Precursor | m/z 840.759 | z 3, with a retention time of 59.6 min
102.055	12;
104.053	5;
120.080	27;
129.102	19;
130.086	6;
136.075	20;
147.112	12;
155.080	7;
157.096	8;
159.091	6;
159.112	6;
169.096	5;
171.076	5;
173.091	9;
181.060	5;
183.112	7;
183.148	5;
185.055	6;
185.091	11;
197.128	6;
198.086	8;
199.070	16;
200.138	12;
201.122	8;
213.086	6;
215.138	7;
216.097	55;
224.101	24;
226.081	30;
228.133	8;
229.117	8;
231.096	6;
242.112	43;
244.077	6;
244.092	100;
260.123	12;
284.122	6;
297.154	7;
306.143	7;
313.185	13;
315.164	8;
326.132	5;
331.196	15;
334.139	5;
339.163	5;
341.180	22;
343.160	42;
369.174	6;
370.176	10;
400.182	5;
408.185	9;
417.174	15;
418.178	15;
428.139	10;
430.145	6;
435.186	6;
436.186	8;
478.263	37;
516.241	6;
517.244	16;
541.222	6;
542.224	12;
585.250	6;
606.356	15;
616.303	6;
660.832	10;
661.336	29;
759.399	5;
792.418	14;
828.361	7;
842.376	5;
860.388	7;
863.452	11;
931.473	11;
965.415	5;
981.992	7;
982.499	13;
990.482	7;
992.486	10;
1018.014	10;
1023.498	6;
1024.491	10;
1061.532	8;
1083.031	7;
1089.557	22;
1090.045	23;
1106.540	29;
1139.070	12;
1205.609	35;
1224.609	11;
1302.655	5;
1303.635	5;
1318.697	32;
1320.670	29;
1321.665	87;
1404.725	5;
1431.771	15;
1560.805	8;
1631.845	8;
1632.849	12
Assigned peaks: imm. E at 102.055, imm. F at 120.080, y1-H2O at 129.102, y1-NH3 at 130.086, y1 at 147.112, int. AT-H2O at 155.080, int. VG at 157.096, int. AT at 173.091, int. PS at 185.091, int. EV-CO at 201.122, int. TE-H2O at 213.086, a2 at 216.097, b2-H2O at 226.081, int. EV at 229.117, int. TE at 231.096, int. SAT-H2O at 242.112, b2 at 244.092, int. SAT at 260.123, int. KPS at 313.185, a3 at 315.164, b3-NH3 at 326.132, b3 at 343.160, b4 at 400.182, y4 at 478.263, b6-NH3 at 541.222, y5 at 606.356, y7 at 792.418, y8 at 863.452, y17++ at 931.473, y18++ at 981.992, y18++ 13C at 982.499, y9 at 992.486, b21-H2O++ at 1061.532, y21++ at 1089.557, y10 at 1106.540, y22++ at 1139.070, y11 at 1205.609, y12 at 1318.697, y13 at 1431.771, y14 at 1560.805, y15 at 1631.845, y15 13C at 1632.849
Candidate: NEVGSATTEAELLVNEAGEKPSFK
P(correct): 0.90
Not ruled out: nothing close
Elemental formula: C108H174N28O41
Theoretical neutral mass: 2519.2391 Da
Share of listed intensity explained: 55%
Measured neutral mass: 2519.255 Da
Residues whose order the peaks leave open: N1-E2, S5-A6, T8-E9, G18-E19, P21-F23

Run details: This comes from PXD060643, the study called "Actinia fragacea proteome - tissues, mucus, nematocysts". Sample species: Actinia fragacea. Conditions of this sample: extract: SDT buffer protein extract, trypsin digest. The enzyme used for digestion was trypsin. Recorded on Q Exactive HF.